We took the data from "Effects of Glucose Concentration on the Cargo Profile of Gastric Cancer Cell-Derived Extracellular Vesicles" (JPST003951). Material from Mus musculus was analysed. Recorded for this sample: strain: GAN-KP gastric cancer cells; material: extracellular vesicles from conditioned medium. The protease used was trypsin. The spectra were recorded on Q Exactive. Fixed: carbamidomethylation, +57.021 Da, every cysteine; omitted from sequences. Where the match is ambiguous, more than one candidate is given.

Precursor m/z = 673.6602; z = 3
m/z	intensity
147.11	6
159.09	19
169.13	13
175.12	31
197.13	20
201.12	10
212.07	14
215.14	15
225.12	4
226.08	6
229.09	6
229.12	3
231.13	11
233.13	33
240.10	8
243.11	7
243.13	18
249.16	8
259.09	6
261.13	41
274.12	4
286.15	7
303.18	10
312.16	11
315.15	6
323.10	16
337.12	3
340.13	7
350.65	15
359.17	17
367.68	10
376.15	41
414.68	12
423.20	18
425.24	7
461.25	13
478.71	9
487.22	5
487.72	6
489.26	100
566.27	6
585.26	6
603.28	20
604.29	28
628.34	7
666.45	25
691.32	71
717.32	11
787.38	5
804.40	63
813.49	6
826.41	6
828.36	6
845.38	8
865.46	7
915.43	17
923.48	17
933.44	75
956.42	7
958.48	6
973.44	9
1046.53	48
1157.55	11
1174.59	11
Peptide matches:
1. M[+15.9949]LDINNQQLELSDWQR: firm
Precursor error: +3.0 ppm
Bond coverage: 13 of 15
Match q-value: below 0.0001
Organism: Mus musculus
Observed mass: 2017.959 Da
Annotation: 175.12 (y1), 303.18 (y2), 489.26 (y3), 604.29 (y4), 691.32 (y5), 804.40 (y6), 933.44 (y7), 1046.53 (y8), 1174.59 (y9), 261.13 (b2), 376.15 (b3), 603.28 (b5), 717.32 (b6), 845.38 (b7), 973.44 (b8), 286.15 (y2-NH3), 787.38 (y6-NH3), 915.43 (y7-H2O), 1157.55 (y9-NH3), 197.13 (b2-CH4SO), 312.16 (b3-CH4SO), 425.24 (b4-CH4SO), 828.36 (b7-NH3), 956.42 (b8-NH3), 233.13 (a2), 201.12 (int LS), 215.14 (int LE-CO), 225.12 (int LE-H2O), 229.09 (int NN), 229.12 (int LD), 243.11 (int NQ), 243.13 (int LE), 315.15 (int WQ), 159.09 (W immonium)